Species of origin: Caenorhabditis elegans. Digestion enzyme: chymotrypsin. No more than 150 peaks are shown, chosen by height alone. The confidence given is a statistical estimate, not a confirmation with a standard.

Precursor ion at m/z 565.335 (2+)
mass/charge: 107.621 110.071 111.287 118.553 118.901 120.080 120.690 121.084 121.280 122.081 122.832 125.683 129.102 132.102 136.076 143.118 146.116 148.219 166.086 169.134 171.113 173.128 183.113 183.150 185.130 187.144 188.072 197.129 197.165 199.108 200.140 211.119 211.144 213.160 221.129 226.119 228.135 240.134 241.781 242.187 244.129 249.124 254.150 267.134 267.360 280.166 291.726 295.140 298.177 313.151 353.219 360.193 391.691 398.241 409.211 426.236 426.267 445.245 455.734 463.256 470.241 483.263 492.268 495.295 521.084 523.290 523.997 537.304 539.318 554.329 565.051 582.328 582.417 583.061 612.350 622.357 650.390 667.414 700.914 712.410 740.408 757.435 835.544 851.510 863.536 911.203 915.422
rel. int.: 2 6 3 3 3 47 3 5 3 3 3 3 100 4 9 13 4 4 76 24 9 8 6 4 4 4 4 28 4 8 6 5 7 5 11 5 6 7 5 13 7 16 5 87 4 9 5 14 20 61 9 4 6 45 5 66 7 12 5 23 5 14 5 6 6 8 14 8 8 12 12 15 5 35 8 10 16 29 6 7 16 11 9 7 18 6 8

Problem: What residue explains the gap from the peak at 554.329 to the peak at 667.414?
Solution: The observed gap, 113.085, agrees with the residue mass of leucine or isoleucine (L/I), 113.084.

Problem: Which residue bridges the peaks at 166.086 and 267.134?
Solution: A gap of 101.048 fits threonine (T), residue mass 101.048.

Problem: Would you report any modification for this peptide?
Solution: Negative.

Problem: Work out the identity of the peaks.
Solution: y_2 = 267.13, y_1 = 166.09, internal-PTNI = 426.24, internal-PTN = 313.15, immonium F = 120.08, b_6 = 667.41, y_4 = 463.26, internal-PVT = 298.18, b_8 = 863.54, b_6-NH3 = 650.39, y_2-H2O = 249.12, internal-PTN-H2O = 295.14, b_2 = 242.19, b_5 = 554.33, y_4-H2O = 445.25, internal-PTNIPV = 622.36, a_8 = 835.54, internal-PVT-H2O = 280.17, internal-PTNIP = 523.29, b_5-NH3 = 537.30, immonium F+i = 121.08

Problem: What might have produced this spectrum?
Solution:
#1 LKPTNIPVTF: 99%

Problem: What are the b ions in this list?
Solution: b2, b5, b6 and b8.

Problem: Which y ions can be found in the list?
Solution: y1, y2 and y4.

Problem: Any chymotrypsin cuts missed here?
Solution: The missed-cleavage count is 1, with no cut after L1.